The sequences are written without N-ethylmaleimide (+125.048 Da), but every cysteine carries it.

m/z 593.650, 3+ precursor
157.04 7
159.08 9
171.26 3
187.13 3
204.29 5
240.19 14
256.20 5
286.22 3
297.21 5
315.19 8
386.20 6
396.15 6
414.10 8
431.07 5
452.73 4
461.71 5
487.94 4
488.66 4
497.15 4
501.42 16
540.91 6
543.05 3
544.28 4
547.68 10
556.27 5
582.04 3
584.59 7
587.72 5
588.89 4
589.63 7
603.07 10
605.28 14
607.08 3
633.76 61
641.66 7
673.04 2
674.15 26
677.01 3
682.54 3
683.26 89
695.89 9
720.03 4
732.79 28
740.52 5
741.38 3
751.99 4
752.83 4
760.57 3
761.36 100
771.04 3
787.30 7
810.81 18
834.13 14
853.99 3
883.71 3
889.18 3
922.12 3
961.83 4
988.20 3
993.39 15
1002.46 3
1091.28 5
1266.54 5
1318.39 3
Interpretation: ASVGVVGN[Deamidated]GEHNLINIGK, probable
PTMs: deamidation on N8 | Calculated monoisotopic mass: 1777.9323 Da | Explained intensity: 60% | Bond coverage: 9 of 17 | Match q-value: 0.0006 | Observed mass: 1777.928 Da | Order not fixed by the main ion series: A1-S2, G9-L13, I14-I16, G17-K18
Fragment matches:
159.08,b(2)
187.13,y(2)-NH3
204.29,y(2)
240.19,b(3)-H2O
297.21,b(4)-H2O
315.19,b(4)
396.15,b(5)-H2O
414.10,b(5)
544.28,y(5)
547.68,y(10)++
605.28,y(11)++
633.76,y(12)++
683.26,y(13)++
732.79,y(14)++
761.36,y(15)++
810.81,y(16)++
1266.54,y(12)

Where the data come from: Proteins were cut into peptides with trypsin. These are HCD spectra acquired on Orbitrap Fusion Lumos. Fragment tolerance: 0.5 m/z.